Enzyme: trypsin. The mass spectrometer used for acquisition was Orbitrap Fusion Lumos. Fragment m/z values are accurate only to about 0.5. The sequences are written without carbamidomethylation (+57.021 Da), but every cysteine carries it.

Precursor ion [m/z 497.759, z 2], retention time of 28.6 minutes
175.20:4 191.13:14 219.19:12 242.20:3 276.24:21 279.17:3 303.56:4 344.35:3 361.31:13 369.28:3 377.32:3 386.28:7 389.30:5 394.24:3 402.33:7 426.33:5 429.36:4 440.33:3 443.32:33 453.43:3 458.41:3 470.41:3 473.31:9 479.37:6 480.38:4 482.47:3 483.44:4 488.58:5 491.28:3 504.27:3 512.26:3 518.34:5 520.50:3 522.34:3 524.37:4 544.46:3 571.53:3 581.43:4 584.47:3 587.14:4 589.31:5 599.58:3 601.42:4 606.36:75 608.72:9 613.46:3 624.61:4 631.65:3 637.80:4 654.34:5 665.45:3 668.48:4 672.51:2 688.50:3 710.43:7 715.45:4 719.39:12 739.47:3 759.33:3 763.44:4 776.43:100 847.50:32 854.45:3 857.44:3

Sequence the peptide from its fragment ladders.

The 2+ precursor at m/z 497.759 corresponds to a neutral mass of 993.503 Da.

Series: y; read from: C-terminus; start: water plus a proton (19.018):
y1 175.20: +156.18 = R
y3 386.28: +211.08 = a gap, perhaps N + P
y4 443.32: +57.04 = G
y5 606.36: +163.04 = Y
y6 719.39: +113.03 = L/I
y7 776.43: +57.04 = G
y8 847.50: +71.07 = A
MH+ exceeds the last y ion by 147.01, corresponding to F

From the N-terminus, the b series, with one proton (1.007) as its origin:
b2 219.19: +218.18 = a gap, perhaps A + F, or A + M(+15.99), or M + S
b3 276.24: +57.05 = G
b4 389.30: +113.06 = L/I

So far the sequence reads FAGLYG(211.08 Da)R, with masses in place of the unread parts. L stands for leucine or isoleucine, which have the same mass.

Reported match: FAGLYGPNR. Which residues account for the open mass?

Gap 211.08 -> PN (211.096)
Total: 993.503 Da calculated, 993.503 Da from the precursor.

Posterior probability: 99%
Fragment assignments:
- y1, 175.20
- a2, 191.13
- b2, 219.19
- b3, 276.24
- a4, 361.31
- y3-NH3, 369.28
- y3, 386.28
- b4, 389.30
- y4, 443.32
- a5, 524.37
- y5-NH3, 589.31
- y5, 606.36
- b7-H2O, 688.50
- y6, 719.39
- y7, 776.43
- y8, 847.50